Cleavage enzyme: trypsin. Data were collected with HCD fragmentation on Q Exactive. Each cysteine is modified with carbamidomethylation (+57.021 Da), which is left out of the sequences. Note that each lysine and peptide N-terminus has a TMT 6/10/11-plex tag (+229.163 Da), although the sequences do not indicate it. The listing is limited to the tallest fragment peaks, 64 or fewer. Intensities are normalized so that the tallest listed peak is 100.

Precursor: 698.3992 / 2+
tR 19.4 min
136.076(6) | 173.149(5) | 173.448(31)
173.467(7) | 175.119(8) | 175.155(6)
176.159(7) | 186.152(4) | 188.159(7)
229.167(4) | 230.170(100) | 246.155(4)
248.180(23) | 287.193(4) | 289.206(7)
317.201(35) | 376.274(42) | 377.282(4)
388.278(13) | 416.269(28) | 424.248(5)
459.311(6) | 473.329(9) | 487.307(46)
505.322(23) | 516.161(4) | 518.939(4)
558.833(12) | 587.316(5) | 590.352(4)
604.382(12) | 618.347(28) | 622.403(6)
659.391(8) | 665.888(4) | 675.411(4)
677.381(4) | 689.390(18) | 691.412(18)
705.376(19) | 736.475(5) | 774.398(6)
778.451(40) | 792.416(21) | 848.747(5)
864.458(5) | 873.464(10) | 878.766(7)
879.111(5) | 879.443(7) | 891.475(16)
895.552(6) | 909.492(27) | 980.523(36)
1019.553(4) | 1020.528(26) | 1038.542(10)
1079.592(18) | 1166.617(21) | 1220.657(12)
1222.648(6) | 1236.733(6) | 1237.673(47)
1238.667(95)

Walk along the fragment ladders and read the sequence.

The precursor has m/z 698.3992 and charge 2+, which gives a neutral mass of 1394.784 Da.

Reading from the C-terminal end, the y series starts at water plus a proton (19.018):
y1 376.274: +357.256 = K(+229.16)
y2 505.322: +129.048 = E
y3 604.382: +99.060 = V
y4 691.412: +87.030 = S
y5 778.451: +87.039 = S
y6 909.492: +131.041 = M
y7 980.523: +71.031 = A
y8 1079.592: +99.069 = V
From: last y ion; to: whole peptide (MH+); difference: 316.20 = S with the terminal +229.16

From the N-terminus, the b series, with one proton (1.007) as its origin:
b1 317.201: +316.194 = S with the terminal +229.16
b2 416.269: +99.068 = V
b3 487.307: +71.038 = A
b4 618.347: +131.040 = M
b5 705.376: +87.029 = S
b6 792.416: +87.040 = S
b7 891.475: +99.059 = V
b8 1020.528: +129.053 = E
Taking water and the last b ion from MH+ leaves 357.25 = K(+229.16)

Peptide matched to the spectrum: SVAMSSVEK, computed mass 1394.784 Da.

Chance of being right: 0.99
Ion assignments: y1 (376.274), y2 (505.322), y3 (604.382), y4 (691.412), y5 (778.451), y6 (909.492), y7 (980.523), y8 (1079.592), b1 (317.201), b2 (416.269), b3 (487.307), b4 (618.347), b5 (705.376), b6 (792.416), b7 (891.475), b8 (1020.528), b6-H2O (774.398), b7-H2O (873.464), a1 (289.206), a2 (388.278), a3 (459.311), a4 (590.352), a5 (677.381), precursor-H2O²⁺ (689.390), cleaved tag (230.170)